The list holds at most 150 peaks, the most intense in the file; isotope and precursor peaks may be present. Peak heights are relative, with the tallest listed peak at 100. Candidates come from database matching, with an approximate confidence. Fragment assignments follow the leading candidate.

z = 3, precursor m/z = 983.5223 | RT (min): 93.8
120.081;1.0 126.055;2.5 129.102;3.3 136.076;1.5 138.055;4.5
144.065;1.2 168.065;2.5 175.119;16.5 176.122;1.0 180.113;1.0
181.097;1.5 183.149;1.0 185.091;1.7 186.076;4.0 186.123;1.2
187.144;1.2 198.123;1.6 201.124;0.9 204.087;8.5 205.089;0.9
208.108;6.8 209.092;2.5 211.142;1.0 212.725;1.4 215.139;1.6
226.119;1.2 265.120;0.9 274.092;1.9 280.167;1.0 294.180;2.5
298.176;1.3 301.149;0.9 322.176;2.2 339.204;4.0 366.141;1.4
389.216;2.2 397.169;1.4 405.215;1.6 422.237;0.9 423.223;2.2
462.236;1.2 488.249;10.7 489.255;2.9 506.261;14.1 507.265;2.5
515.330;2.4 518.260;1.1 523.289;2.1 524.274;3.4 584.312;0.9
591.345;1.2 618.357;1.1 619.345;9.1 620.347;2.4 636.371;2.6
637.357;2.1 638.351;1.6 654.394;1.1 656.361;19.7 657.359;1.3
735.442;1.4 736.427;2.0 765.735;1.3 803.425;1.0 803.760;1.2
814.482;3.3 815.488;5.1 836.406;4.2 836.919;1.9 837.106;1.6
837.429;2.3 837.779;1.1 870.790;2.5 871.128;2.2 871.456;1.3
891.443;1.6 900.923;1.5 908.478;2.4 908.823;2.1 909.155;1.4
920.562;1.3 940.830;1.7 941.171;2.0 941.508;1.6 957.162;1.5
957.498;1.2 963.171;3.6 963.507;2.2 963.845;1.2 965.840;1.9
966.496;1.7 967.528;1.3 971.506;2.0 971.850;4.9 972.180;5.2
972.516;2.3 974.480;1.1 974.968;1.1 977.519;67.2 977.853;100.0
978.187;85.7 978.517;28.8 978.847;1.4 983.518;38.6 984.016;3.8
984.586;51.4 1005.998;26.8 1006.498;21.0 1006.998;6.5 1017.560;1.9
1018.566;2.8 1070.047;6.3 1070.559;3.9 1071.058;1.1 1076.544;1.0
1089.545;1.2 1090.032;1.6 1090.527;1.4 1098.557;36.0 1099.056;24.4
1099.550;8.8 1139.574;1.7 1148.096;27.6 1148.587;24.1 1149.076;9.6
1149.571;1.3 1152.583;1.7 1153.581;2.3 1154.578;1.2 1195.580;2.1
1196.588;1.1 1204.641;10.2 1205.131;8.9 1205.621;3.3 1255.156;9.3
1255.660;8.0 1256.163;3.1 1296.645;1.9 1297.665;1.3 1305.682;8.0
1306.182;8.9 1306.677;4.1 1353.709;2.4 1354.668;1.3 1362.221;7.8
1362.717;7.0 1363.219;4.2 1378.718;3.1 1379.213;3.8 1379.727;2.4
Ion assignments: y1 +R = 175.119, y3 +VD = 389.216, y4 +E = 518.260, y14^2 = 836.406, y15^2 +E = 900.923, y17^2 +PI = 1005.998, y18^2 +K = 1070.047, y19^2 +G = 1098.557, y20^2 +V = 1148.096, y21^2 +I = 1204.641, y22^2 +T = 1255.156, y23^2 +T = 1305.682, y23^3 = 870.790, y24^2 +I = 1362.221, y25^3 +P = 940.830, b2 +QP = 226.119, b3 +I = 339.204, b6 +TTI = 654.394, y10-NH3 = 1195.580, y19-H2O^2 = 1089.545, y19-NH3^2 = 1090.032, y20-NH3^2 = 1139.574, y24-NH3^2 = 1353.709, b2-H2O = 208.108, b2-NH3 = 209.092, b3-NH3 = 322.176, b4-H2O = 422.237, b4-NH3 = 423.223, b5-H2O = 523.289, b5-NH3 = 524.274, b6-H2O = 636.371, b6-NH3 = 637.357, b7-H2O = 735.442, b7-NH3 = 736.427, b9-H2O = 920.562, b25-H2O^2 = 1378.718, a2 = 198.123, precursor-H2O^3 = 977.519, precursor^3 = 983.518, internal-PI-CO = 183.149, internal-PS = 185.091, internal-GK = 186.123, internal-IT-CO = 187.144, internal-PI = 211.142, internal-IT = 215.139, y1 13C = 176.122, y23^3 13C = 871.128, y23^3 13C2 = 871.456, y25^3 13C = 941.171, y25^3 13C2 = 941.508, precursor-H2O^3 13C = 977.853, precursor-H2O^3 13C2 = 978.187, precursor-H2O^3 13C3 = 978.517, y17^2 13C = 1006.498, y17^2 13C2 = 1006.998, y19-NH3^2 13C = 1090.527, y19^2 13C = 1099.056, y19^2 13C2 = 1099.550, y10-NH3 13C = 1196.588, y22^2 13C = 1255.660, y22^2 13C2 = 1256.163, y23^2 13C = 1306.182, y23^2 13C2 = 1306.677, y24^2 13C = 1362.717, y24^2 13C2 = 1363.219, b25-H2O^2 13C = 1379.213, b25-H2O^2 13C2 = 1379.727
Match: QPITTIVGKPIEVQMTPQPSREEVDR
Match confidence: confident, 99%
Lower-ranked matches: n/a
PTMs: none | Formula: C127H214N36O42S | Monoisotopic mass: 2947.5437 Da | Error: +0.5 ppm | Cleavages seen: 14 of 25 | Protein: 2-acylglycerol O-acyltransferase 2 (Mogat2, Q80W94) | Position in protein: 278-303 | Precursor neutral mass: 2947.545 Da | Order taken from the database: P10-I11, V13-E22, V24-D25

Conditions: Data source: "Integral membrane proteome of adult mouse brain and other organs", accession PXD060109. Derived from Mus musculus. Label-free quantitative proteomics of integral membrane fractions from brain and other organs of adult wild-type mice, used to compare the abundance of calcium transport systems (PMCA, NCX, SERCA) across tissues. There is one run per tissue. Sample details: genotype: wild type; material: intestine; extract: integral membrane fraction (carbonate-extracted); time: adult. Digestion enzyme: trypsin.